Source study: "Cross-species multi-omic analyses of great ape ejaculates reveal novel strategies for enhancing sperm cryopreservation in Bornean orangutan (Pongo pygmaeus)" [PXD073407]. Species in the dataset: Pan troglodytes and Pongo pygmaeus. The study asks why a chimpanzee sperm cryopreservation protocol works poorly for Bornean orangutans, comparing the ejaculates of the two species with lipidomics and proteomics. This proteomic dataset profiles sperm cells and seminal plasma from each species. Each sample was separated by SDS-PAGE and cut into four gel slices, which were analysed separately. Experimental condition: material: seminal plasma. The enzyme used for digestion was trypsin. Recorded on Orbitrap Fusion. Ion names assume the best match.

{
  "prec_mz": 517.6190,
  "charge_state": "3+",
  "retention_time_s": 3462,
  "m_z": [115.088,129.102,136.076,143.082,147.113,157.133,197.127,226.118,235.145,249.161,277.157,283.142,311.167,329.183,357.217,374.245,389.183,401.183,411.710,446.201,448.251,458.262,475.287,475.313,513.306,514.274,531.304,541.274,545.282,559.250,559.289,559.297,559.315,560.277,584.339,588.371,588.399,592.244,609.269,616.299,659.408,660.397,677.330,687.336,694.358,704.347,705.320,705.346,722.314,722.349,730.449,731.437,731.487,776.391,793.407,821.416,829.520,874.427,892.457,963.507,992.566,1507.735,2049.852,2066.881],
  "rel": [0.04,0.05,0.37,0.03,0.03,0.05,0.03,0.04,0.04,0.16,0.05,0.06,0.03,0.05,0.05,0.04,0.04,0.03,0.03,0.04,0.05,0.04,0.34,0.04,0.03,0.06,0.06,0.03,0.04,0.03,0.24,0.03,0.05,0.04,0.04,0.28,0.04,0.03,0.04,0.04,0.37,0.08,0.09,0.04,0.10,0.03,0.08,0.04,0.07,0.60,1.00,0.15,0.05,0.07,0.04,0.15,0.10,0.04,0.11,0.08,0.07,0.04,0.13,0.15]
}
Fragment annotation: 147.113: y1 +K | 374.245: y3 +NL | 475.287: y4 +T | 588.371: y5 +I | 659.408: y6 +A | 730.449: y7 +A | 829.520: y8 +V | 992.566: y9 +Y | 277.157: b2 +YL | 559.289: b5 +GPQ | 722.349: b6 +Y | 821.416: b7 +V | 892.457: b8 +A | 963.507: b9 +A | 129.102: y1-18 | 357.217: y3-17 | 458.262: y4-17 | 541.274: b5-18 | 704.347: b6-18 | 705.320: b6-17 | 249.161: a2 | 694.358: a6 | 115.088: AA-28 internal | 143.082: AA internal | 226.118: PQ internal | 283.142: GPQ internal | 329.183: ITN internal | 389.183: PQY internal | 446.201: GPQY internal | 136.076: immonium Y
Top candidate: YLGPQYVAAITNLK
Reliability: 0.99
Close rivals: none close
Mods: none | Formula: C73H115N17O20 | Intensity explained: 72% | Backbone bonds with an ion: 9 of 13 | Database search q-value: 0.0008 | Neutral mass: 1549.835 Da | Order not shown by the fragments: Y1-L2, G3-Q5, N12-L13